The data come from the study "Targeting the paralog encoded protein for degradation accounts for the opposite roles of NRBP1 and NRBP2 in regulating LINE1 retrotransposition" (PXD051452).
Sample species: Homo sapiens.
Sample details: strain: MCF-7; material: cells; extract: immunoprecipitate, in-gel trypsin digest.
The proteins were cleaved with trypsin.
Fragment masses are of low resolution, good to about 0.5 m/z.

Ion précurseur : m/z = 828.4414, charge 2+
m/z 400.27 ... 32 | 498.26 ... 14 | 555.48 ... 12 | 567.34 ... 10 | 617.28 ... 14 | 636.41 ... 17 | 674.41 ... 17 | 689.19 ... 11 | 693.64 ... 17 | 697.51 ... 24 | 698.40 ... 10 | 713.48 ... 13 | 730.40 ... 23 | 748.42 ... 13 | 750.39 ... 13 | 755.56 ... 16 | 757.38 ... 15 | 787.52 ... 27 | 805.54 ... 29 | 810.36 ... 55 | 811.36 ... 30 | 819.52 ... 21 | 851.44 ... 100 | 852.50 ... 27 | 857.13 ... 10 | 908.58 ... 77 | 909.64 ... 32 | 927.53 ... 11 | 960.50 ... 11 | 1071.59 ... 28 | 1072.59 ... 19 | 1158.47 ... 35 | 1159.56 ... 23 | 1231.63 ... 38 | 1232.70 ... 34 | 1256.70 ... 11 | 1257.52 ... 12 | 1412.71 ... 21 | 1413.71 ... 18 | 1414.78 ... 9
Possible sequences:
1. GVLDLSYGPGPSLRPQ	0.99
PTMs: none
Formula: C74H118N20O23
Monoisotopic mass: 1654.8679 Da
Error: +0.2 ppm
Matched intensity: 67%
Bonds covered: 10 of 15
Source protein: Protein PRRC2B (PRRC2B, Q5JSZ5)
Measured neutral mass: 1654.868 Da
Peptide ends: one end was not made by the enzyme
Order not shown by the fragments: G1-V2, L3-D4, P9-G10, P11-L13
Labelled peaks: 400.27 (y3+), 697.51 (y6+), 851.44 (y8+), 908.58 (y9+), 1071.59 (y10+), 1158.47 (y11+), 636.41 (y12++), 750.39 (y14++), 498.26 (b5+), 748.42 (b7+), 805.54 (b8+), 1256.70 (b13+), 1412.71 (b14+), 755.56 (b15++), 567.34 (b6-H2O+), 730.40 (b7-H2O+), 787.52 (b8-H2O+), 819.52 (precursor-H2O++), 698.40 (y6+ isotope), 852.50 (y8+ isotope), 909.64 (y9+ isotope), 1072.59 (y10+ isotope), 1159.56 (y11+ isotope), 1413.71 (b14+ isotope)